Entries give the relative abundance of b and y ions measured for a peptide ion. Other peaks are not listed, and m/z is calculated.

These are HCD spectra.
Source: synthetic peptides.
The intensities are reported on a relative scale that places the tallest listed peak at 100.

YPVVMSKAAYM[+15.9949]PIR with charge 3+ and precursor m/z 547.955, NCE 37
- 1183.596 / 17 (y10)
- 1052.556 / 36 (y9)
- 965.524 / 19 (y8)
- 837.429 / 100 (y7)
- 766.392 / 64 (y6)
- 739.897 / 4 (y13^2)
- 734.372 / 6 (b13^2)
- 695.354 / 38 (y5)
- 691.370 / 14 (y12^2)
- 641.836 / 42 (y11^2)
- 592.302 / 29 (y10^2)
- 532.291 / 25 (y4)
- 526.781 / 28 (y9^2)
- 483.266 / 30 (y8^2)
- 459.260 / 7 (b4)
- 385.256 / 74 (y3)
- 360.192 / 12 (b3)
- 348.181 / 4 (y5^2)
- 261.123 / 42 (b2)
- 175.119 / 49 (y1)

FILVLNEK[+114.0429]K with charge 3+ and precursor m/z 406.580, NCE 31
- 957.573 / 4 (y7)
- 844.489 / 30 (y6)
- 745.420 / 100 (y5)
- 632.336 / 57 (y4)
- 518.293 / 28 (y3)
- 479.290 / 20 (y7^2)
- 473.312 / 5 (b4)
- 389.251 / 43 (y2)
- 374.244 / 16 (b3)
- 261.160 / 68 (b2)
- 147.113 / 6 (y1)

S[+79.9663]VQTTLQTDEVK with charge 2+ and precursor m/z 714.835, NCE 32
- 1162.595 / 10 (y10)
- 1034.536 / 100 (y9)
- 933.489 / 54 (y8)
- 832.441 / 45 (y7)
- 719.357 / 43 (y6)
- 591.298 / 38 (y5)
- 490.251 / 14 (y4)
- 395.133 / 11 (b3)
- 375.224 / 6 (y3)
- 246.181 / 13 (y2)
- 147.113 / 34 (y1)

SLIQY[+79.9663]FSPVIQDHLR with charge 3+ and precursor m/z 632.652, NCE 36
- 1211.653 / 18 (y10)
- 1064.585 / 31 (y9)
- 977.553 / 88 (y8)
- 880.500 / 7 (y7)
- 781.432 / 100 (y6)
- 668.347 / 97 (y5)
- 540.289 / 43 (y4)
- 489.280 / 39 (y8^2)
- 425.262 / 76 (y3)
- 391.219 / 9 (y6^2)
- 288.203 / 9 (y2)
- 201.123 / 57 (b2)
- 175.119 / 38 (y1)

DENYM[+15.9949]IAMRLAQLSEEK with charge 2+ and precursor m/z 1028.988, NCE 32
- 1452.661 / 22 (b12)
- 1324.602 / 33 (b11)
- 1275.673 / 67 (y11)
- 1253.565 / 6 (b10)
- 1204.635 / 11 (y10)
- 1140.481 / 11 (b9)
- 1073.595 / 22 (y9)
- 971.474 / 28 (y16^2)
- 917.494 / 11 (y8)
- 906.953 / 33 (y15^2)
- 849.931 / 11 (y14^2)
- 804.410 / 28 (y7)
- 733.373 / 33 (y6)
- 669.218 / 22 (b5)
- 605.314 / 67 (y5)
- 570.744 / 11 (b9^2)
- 522.183 / 44 (b4)
- 492.230 / 100 (y4)
- 405.198 / 33 (y3)
- 359.120 / 67 (b3)
- 276.155 / 72 (y2)
- 245.077 / 39 (b2)
- 147.113 / 44 (y1)

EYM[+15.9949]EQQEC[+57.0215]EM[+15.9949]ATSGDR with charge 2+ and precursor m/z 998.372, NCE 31
- 1556.595 / 7 (y13)
- 1427.553 / 17 (y12)
- 1299.494 / 69 (y11)
- 1171.435 / 79 (y10)
- 1042.393 / 83 (y9)
- 954.351 / 7 (b7)
- 882.362 / 33 (y8)
- 825.308 / 9 (b6)
- 753.320 / 34 (y7)
- 697.250 / 5 (b5)
- 606.284 / 67 (y6)
- 569.191 / 9 (b4)
- 535.247 / 84 (y5)
- 440.149 / 38 (b3)
- 434.199 / 100 (y4)
- 347.167 / 47 (y3)
- 293.113 / 17 (b2)
- 290.146 / 5 (y2)
- 175.119 / 43 (y1)